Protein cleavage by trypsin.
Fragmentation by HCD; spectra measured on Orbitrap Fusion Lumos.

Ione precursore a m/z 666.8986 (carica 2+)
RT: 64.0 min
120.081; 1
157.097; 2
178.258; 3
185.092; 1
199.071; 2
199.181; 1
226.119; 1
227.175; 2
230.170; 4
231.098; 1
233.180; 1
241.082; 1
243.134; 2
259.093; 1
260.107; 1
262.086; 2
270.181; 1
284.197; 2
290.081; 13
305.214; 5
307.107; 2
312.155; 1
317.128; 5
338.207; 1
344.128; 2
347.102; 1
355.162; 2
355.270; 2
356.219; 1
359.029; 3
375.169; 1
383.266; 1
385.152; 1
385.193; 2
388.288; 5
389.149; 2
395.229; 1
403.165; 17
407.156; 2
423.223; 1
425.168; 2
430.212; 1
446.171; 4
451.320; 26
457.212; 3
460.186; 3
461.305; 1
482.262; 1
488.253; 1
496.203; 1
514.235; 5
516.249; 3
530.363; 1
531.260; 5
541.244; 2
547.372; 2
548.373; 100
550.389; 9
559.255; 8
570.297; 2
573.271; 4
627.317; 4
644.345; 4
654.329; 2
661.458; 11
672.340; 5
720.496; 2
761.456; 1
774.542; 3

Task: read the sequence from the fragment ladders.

Precursor record: m/z 666.8986 | charge 2+ | neutral mass 1331.783 Da.

y ladder (C-terminus first), start = water + proton (19.018):
y1 451.320: +432.302 = K(+304.21)
y2 548.373: +97.053 = P
y3 661.458: +113.085 = L/I
y4 774.542: +113.084 = L/I
Gap from the last y ion to MH+: 558.25 = an unresolved gap

Starting from a proton (1.007), the b series reads from the N-terminus:
b? 157.097: +156.090 = a mass that would fit R, or G + V
b? 317.128: +160.031 = C(+57.02)
b? 446.171: +129.043 = E
b? 559.255: +113.084 = L/I
b? 672.340: +113.085 = L/I
Final b -> MH+ less water: 642.44 = an unresolved gap

Combined: (156.090 Da)C(+57.02)ELLLPK(+304.21). These steps give only the mass of each gap. L stands for leucine or isoleucine, which have the same mass.

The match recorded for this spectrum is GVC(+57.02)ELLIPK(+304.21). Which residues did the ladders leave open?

GV weighs 156.090, for the gap of 156.090.
Peptide mass: 1331.781 Da (calculated).

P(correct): 0.99
Peak labels: 157.10 b2 | 199.18 internal LL-CO | 227.18 internal LL | 243.13 internal EL | 260.11 internal VC(+57.02) | 262.09 internal C(+57.02)E-CO | 290.08 internal C(+57.02)E | 305.21 whole tag | 317.13 b3 | 338.21 internal ELL-H2O | 356.22 internal ELL | 385.15 internal C(+57.02)EL-H2O | 389.15 internal VC(+57.02)E | 403.17 internal C(+57.02)EL | 446.17 b4 | 451.32 y1 | 516.25 internal C(+57.02)ELL | 530.36 y2-H2O | 531.26 a5 | 541.24 b5-H2O | 548.37 y2 | 559.26 b5 | 644.35 a6 | 654.33 b6-H2O | 661.46 y3 | 672.34 b6 | 774.54 y4